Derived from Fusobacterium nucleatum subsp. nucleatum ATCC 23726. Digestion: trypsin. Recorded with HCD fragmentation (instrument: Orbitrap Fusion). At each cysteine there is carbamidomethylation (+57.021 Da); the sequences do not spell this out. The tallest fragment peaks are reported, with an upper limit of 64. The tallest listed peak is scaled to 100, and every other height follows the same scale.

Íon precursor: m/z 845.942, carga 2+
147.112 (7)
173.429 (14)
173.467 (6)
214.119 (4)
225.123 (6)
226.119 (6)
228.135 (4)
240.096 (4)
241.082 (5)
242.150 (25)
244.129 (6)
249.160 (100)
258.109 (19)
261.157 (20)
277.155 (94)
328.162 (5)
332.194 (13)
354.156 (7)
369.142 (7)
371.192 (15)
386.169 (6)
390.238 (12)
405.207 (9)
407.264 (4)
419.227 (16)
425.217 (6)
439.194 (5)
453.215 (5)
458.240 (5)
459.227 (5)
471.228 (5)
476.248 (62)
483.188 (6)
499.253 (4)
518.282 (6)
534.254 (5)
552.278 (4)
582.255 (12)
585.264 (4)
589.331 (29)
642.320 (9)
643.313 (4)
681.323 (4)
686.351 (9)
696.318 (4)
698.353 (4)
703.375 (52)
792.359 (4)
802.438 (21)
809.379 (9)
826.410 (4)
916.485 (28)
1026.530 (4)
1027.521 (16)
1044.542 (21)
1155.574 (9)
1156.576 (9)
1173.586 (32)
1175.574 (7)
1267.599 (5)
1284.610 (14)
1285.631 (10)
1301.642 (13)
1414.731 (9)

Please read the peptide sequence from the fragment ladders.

Precursor record: m/z 845.942 | charge 2+ | neutral mass 1689.869 Da.

y ladder (C-terminus first), start = water + proton (19.018):
y1 147.112: +128.094 = K
y2 261.157: +114.045 = N
y3 332.194: +71.037 = A
y4 419.227: +87.033 = S
y5 476.248: +57.021 = G
y6 589.331: +113.083 = L/I
y7 703.375: +114.044 = N
y8 802.438: +99.063 = V
y9 916.485: +114.047 = N
y10 1044.542: +128.057 = Q
y11 1173.586: +129.044 = E
y12 1301.642: +128.056 = Q
y13 1414.731: +113.089 = L/I
From the final y ion to the whole peptide (MH+): 276.15 = a gap, perhaps L/I + Y

b series, N-terminal end first, starting from the mass of a proton (1.007):
b2 277.155: +276.148 = a gap, perhaps L/I + Y
b3 390.238: +113.083 = L/I

That gives {276.148}LQEQNVNLGSANK; these steps do not settle the rest. I and L are not distinguished.

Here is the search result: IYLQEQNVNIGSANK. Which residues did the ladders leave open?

276.148 = IY (calculated 276.147)
Whole peptide: calculated 1689.869 Da, measured 1689.869.

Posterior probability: 99%
Ion assignments:
mz,ion
147.11,y1
214.12,int. NV
228.14,int. NI
240.10,int. QE-H2O
242.15,int. LQ
244.13,y2-NH3
249.16,a2
258.11,int. QE
261.16,y2
277.16,b2
328.16,int. NVN
332.19,y3
371.19,int. LQE
386.17,int. QEQ
390.24,b3
419.23,y4
458.24,y5-H2O
476.25,y5
499.25,int. LQEQ
534.25,int. YLQE
589.33,y6
642.32,y12-H2O++
686.35,y7-NH3
703.38,y7
802.44,y8
916.49,y9
1026.53,y10-H2O
1027.52,y10-NH3
1044.54,y10
1155.57,y11-H2O
1156.58,y11-H2O 13C
1173.59,y11
1284.61,y12-NH3
1301.64,y12
1414.73,y13